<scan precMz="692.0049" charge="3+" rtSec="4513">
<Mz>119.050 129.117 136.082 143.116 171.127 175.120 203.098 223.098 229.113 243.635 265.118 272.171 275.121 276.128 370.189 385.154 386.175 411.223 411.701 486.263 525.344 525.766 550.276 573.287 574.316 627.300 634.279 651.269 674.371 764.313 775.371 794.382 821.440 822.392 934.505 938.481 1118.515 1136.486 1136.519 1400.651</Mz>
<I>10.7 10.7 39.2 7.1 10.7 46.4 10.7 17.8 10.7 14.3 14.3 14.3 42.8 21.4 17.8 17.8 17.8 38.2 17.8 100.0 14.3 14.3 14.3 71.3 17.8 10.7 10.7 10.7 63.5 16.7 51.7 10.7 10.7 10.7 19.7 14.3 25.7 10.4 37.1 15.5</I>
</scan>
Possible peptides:
1. HHQFTLGLDSYTTSPVDR (near certain, 99%)
Theoretical neutral mass: 2072.9916 Da
Explained intensity: 68%
Bond coverage: 10 of 17
Source protein: Cystatin-2 (A0A1Z5L5T0)
Position in protein: 44-61
Taxon: Ornithodoros moubata
Precursor neutral mass: 2072.993 Da
Identified fragments:
- 486.263: y4
- 573.287: y5
- 674.371: y6
- 775.371: y7
- 175.120: y1
- 275.121: b2
- 411.223: b7(2+)
- 1136.519: b10
- 1118.515: b10-H2O
- 276.128: internal QF
- 934.505: b8
- 1400.651: b12
- 243.635: y4(2+)
- 265.118: internal YT
- 938.481: y8
- 203.098: internal TT
- 229.113: internal LD
- 627.300: y11(2+)
- 634.279: b5-NH3
- 651.269: b5

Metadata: The sample was sourced from Ornithodoros moubata. Proteolytic enzyme: trypsin. Acquisition instrument: TripleTOF 6600.